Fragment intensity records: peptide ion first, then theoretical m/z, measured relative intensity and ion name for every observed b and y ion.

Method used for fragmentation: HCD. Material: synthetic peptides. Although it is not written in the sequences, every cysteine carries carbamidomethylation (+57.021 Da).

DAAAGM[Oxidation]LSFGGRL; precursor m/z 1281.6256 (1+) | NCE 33
258.108 27 b3
288.203 13 y2
329.146 11 b4
345.224 15 y3
386.167 27 b5
402.246 33 y4
533.202 20 b6
549.314 51 y5
636.346 42 y6
646.286 17 b7
749.430 44 y7
1150.531 19 b12
1166.599 100 y12

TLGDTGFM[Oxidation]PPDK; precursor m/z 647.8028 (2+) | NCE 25
147.113 2 y1
215.139 77 b2
262.140 1 y2
272.160 10 b3
359.193 3 y3
375.678 1 y6(2+)
387.187 16 b4
404.189 1 y7(2+)
454.713 4 y8(2+)
456.245 50 y4
488.235 9 b5
512.226 1 y9(2+)
540.737 4 y10(2+)
545.257 2 b6
597.279 8 y11(2+)
603.281 11 y5
692.325 2 b7
750.349 10 y6
807.371 31 y7
839.360 6 b8
908.418 25 y8
936.413 1 b9
1023.445 10 y9
1080.467 100 y10
1148.493 1 b11
1193.551 1 y11

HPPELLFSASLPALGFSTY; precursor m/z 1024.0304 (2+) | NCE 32
182.081 26 y1
235.119 18 b2
283.129 46 y2
370.161 18 y3
461.214 5 b4
496.764 3 b9(2+)
517.229 5 y4
540.280 5 b10(2+)
596.822 4 b11(2+)
645.348 13 b12(2+)
680.867 9 b13(2+)
687.382 28 b6
737.409 2 b14(2+)
765.919 6 b15(2+)
834.451 25 b7
855.425 83 y8
921.483 13 b8
968.509 6 y9
992.520 19 b9
1079.552 35 b10
1192.636 100 b11
1360.726 29 b13
1473.810 22 b14
1530.832 11 b15
1677.900 6 b16

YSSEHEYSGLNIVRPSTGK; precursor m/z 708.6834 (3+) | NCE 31
147.113 40 y1
204.134 29 y2
251.103 29 b2
305.182 8 y3
372.722 12 y7(2+)
429.264 19 y8(2+)
467.177 11 b4
486.285 30 y9(2+)
489.267 39 y5
542.827 10 y10(2+)
571.338 24 y11(2+)
577.243 10 b10(2+)
604.236 29 b5
614.854 22 y12(2+)
634.265 22 b11(2+)
645.368 34 y6
690.807 13 b12(2+)
696.386 50 y13(2+)
733.279 34 b6
744.436 91 y7
760.907 52 y14(2+)
818.392 31 b14(2+)
829.436 100 y15(2+)
857.520 34 y8
896.342 12 b7
937.474 37 y17(2+)
960.958 11 b17(2+)
971.563 48 y9
980.990 33 y18(2+)
989.469 20 b18(2+)
1040.396 40 b9
1153.480 23 b10
1267.523 25 b11
1391.764 13 y13

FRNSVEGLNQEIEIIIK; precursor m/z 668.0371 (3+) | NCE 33
147.113 37 y1
260.197 40 y2
304.177 4 b2
373.281 29 y3
395.696 4 b7(2+)
418.220 4 b3
486.365 23 y4
505.252 12 b4
509.259 4 b9(2+)
573.289 15 b10(2+)
604.320 39 b5
615.408 38 y5
637.810 5 b11(2+)
728.492 60 y6
733.363 54 b6
790.384 100 b7
857.534 39 y7
903.468 66 b8
985.593 19 y8
1017.511 32 b9
1099.636 16 y9

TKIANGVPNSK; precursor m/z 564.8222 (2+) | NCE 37
147.113 21 y1
230.150 31 b2
234.145 9 y2
343.234 14 b3
348.188 8 y3
445.241 100 y4
715.373 8 y7
786.410 22 y8
899.495 14 y9

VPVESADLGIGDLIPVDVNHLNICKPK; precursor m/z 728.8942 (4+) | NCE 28
147.113 1 y1
197.128 1 b2
244.166 4 y2
372.261 1 y3
425.239 1 b4
511.945 14 y13(3+)
512.271 12 b5
532.291 1 y4
549.640 2 y14(3+)
583.309 1 b6
611.840 1 y10(2+)
644.684 1 y17(3+)
645.375 1 y5
669.353 3 y11(2+)
698.336 3 b7
718.888 1 y12(2+)
759.418 3 y6
767.414 100 y13(2+)
811.420 4 b8
823.956 13 y14(2+)
868.441 16 b9
880.498 3 y15(2+)
938.011 3 y16(2+)
938.500 4 y26(3+)
966.522 11 y17(2+)
981.525 3 b10
1123.604 1 y9
1153.573 13 b12
1266.658 6 b13
1379.742 1 b14
1533.821 1 y13

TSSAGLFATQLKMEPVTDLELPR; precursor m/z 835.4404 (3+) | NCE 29
175.119 31 y1
189.087 26 b2
272.172 11 y2
385.256 19 y3
514.298 14 y4
520.293 31 y9(2+)
627.382 28 y5
714.382 17 y12(2+)
733.371 22 b14(2+)
843.457 45 y7
885.477 11 y15(2+)
920.995 43 y16(2+)
964.473 18 b10
994.530 85 y17(2+)
1039.578 100 y9
1077.557 16 b11
1079.583 63 y19(2+)
1115.101 31 y20(2+)
1158.617 42 y21(2+)
1168.621 32 y10
1299.661 31 y11
1427.756 13 y12
1465.736 17 b14

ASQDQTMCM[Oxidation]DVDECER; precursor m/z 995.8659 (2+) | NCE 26
175.119 9 y1
304.162 11 y2
402.162 25 b4
464.192 36 y3
530.221 27 b5
593.235 37 y4
631.268 22 b6
708.262 100 y5
762.309 10 b7
795.289 18 y12(2+)
807.330 24 y6
852.802 7 y13(2+)
916.831 21 y14(2+)
922.339 42 b8
922.357 42 y7
960.347 5 y15(2+)
1069.392 39 y8
1229.423 92 y9
1283.470 9 b11
1360.464 55 y10
1398.497 8 b12
1461.511 32 y11

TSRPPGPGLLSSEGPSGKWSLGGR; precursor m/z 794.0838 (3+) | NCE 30
175.119 17 y1
189.087 5 b2
270.150 12 b5(2+)
289.162 18 y3
345.188 39 b3
375.698 7 b8(2+)
432.240 32 b9(2+)
474.257 6 y9(2+)
488.782 23 b10(2+)
489.278 27 y5
522.783 52 y10(2+)
532.298 11 b11(2+)
551.294 100 y11(2+)
596.315 8 b6
615.815 11 y12(2+)
668.846 12 b14(2+)
675.357 55 y6
702.847 15 y14(2+)
750.389 27 b8
759.389 12 y15(2+)
803.452 11 y7
860.474 18 y8
863.473 35 b9
946.487 7 b19(2+)
947.506 19 y9
970.005 14 y20(2+)
976.557 23 b10
1018.532 29 y21(2+)
1044.558 39 y10
1063.589 11 b11
1101.580 46 y11
1230.623 13 y12
1279.664 24 b13
1317.655 16 y13
1336.686 20 b14
1404.687 19 y14
1517.771 7 y15

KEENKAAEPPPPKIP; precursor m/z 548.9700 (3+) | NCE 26
116.071 91 y1
229.155 26 y2
258.145 1 b2
276.181 1 y5(2+)
315.166 1 b5(2+)
324.708 6 y6(2+)
350.685 2 b6(2+)
373.234 54 y7(2+)
386.203 3 b7(2+)
387.187 2 b3
450.725 26 b8(2+)
499.251 36 b9(2+)
547.777 30 b10(2+)
551.355 11 y5
596.304 34 b11(2+)
629.325 7 b5
629.861 1 y12(2+)
644.830 18 b12(2+)
648.408 15 y6
694.383 2 y13(2+)
700.362 8 b6
708.878 87 b13(2+)
745.461 20 y7
758.904 7 y14(2+)
765.420 100 b14(2+)
771.400 5 b7
900.442 39 b8
997.495 3 b9
1094.548 3 b10
1191.600 2 b11

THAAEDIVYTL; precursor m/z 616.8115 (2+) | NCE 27
132.102 8 y1
233.150 60 y2
239.114 9 b2
310.151 4 b3
369.674 4 b7(2+)
381.188 3 b4
396.213 12 y3
419.209 14 b8(2+)
495.281 1 y4
500.740 7 b9(2+)
510.231 4 b5
551.264 13 b10(2+)
625.258 16 b6
738.342 57 b7
837.410 100 b8
1000.473 36 b9
1101.521 3 b10

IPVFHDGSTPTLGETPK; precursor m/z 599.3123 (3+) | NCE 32
147.113 8 y1
211.144 10 b2
244.166 51 y2
310.213 3 b3
322.684 2 y6(2+)
345.213 19 y3
355.187 1 b6(2+)
373.208 1 y7(2+)
383.698 3 b7(2+)
421.735 76 y8(2+)
427.214 4 b8(2+)
457.281 1 b4
472.258 4 y9(2+)
474.256 4 y4
477.738 2 b9(2+)
531.277 64 y5
544.285 1 y11(2+)
576.788 3 b11(2+)
594.340 4 b5
644.361 51 y6
670.328 17 y13(2+)
709.367 4 b6
743.862 12 y14(2+)
745.409 40 y7
766.388 4 b7
793.396 10 y15(2+)
841.923 40 y16(2+)
842.462 100 y8
853.420 7 b8
943.509 4 y9
954.468 9 b9
1030.542 2 y10
1051.521 1 b10
1087.563 8 y11
1152.568 3 b11
1202.590 10 y12
1339.649 5 y13

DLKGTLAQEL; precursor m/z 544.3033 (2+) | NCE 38
132.102 100 y1
229.118 13 b2
261.145 10 y2
314.687 2 b6(2+)
350.205 5 b7(2+)
357.213 9 b3
389.203 2 y3
414.235 12 b4
515.282 32 b5
628.366 75 b6
699.404 37 b7
827.462 14 b8
859.488 6 y8
956.505 3 b9